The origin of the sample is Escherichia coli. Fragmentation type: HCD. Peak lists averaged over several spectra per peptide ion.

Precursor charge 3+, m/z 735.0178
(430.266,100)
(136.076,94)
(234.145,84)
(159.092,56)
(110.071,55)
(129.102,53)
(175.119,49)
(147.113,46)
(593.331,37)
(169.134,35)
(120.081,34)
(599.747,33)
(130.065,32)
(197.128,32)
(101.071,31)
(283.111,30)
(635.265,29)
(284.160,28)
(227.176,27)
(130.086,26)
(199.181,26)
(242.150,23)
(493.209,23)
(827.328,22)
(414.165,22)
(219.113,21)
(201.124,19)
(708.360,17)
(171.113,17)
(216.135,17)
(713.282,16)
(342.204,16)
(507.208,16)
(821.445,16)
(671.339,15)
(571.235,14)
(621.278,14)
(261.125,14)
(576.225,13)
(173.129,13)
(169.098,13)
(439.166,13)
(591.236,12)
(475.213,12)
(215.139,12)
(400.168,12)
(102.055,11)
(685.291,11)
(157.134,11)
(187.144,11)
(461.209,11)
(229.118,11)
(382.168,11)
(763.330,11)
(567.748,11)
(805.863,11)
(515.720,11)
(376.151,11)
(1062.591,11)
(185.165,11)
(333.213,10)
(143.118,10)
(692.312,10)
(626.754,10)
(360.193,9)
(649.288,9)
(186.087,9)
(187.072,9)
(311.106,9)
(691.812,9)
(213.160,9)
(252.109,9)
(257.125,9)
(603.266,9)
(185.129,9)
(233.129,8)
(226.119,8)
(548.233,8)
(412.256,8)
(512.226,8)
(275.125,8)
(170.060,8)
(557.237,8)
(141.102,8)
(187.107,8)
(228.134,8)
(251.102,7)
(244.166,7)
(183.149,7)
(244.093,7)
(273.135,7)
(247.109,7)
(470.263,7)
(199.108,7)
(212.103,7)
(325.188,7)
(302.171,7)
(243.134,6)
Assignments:
m/z 101.071: imm. Q
m/z 110.071: imm. H
m/z 129.102: y1-H2O
m/z 130.086: y1-NH3
m/z 136.076: imm. Y
m/z 147.113: y1
m/z 157.134: internal AL-CO
m/z 159.092: imm. W
m/z 169.098: internal VS-H2O
m/z 169.134: internal PV-CO
m/z 185.129: internal AL
m/z 186.087: internal QG
m/z 187.107: internal VS
m/z 197.128: internal PV
m/z 199.181: internal LL-CO
m/z 201.124: internal LD-CO
m/z 216.135: y2-H2O
m/z 227.176: internal LL
m/z 229.118: internal LD
m/z 233.129: internal YP-CO
m/z 234.145: y2
m/z 242.150: internal GAL
m/z 247.109: b2-CH4SO
m/z 252.109: internal HN
m/z 257.125: internal QGA
m/z 261.125: internal YP
m/z 275.125: internal HH
m/z 283.111: a2
m/z 284.160: internal PVS
m/z 311.106: b2
m/z 333.213: y3
m/z 342.204: internal LLD
m/z 360.193: internal YPV
m/z 376.151: internal DYP
m/z 412.256: y4-H2O
m/z 414.165: b6++
m/z 430.266: y4
m/z 439.166: b3
m/z 475.213: internal DYPV
m/z 507.208: b7++
m/z 512.226: b4-CH4SO
m/z 548.233: a4
m/z 571.235: b8++
m/z 576.225: b4
m/z 591.236: b9-NH3++
m/z 593.331: y5
m/z 599.747: b9++
m/z 626.754: b10-NH3++
m/z 635.265: b10++
m/z 649.288: b5-CH4SO
m/z 685.291: a5
m/z 691.812: b11++
m/z 692.312: b11++ iso1
m/z 708.360: y6
m/z 713.282: b5
m/z 763.330: b6-CH4SO
m/z 805.863: b13++
m/z 821.445: y7
m/z 827.328: b6
m/z 1062.591: y10
Match: M[+15.9949]YQHHNWQGALLDYPVSK
Estimated confidence: 99%
Alternative assignments: none in contention
PTMs: oxidation on M1; Formula: C100H143N27O28S; Theoretical neutral mass: 2202.0317 Da; Intensity explained: 74%; Backbone bonds with an ion: 16 of 17; Protein: Oxaloacetate tautomerase YcgM (ycgM, P76004); Residues the ladder does not order: M1-Y2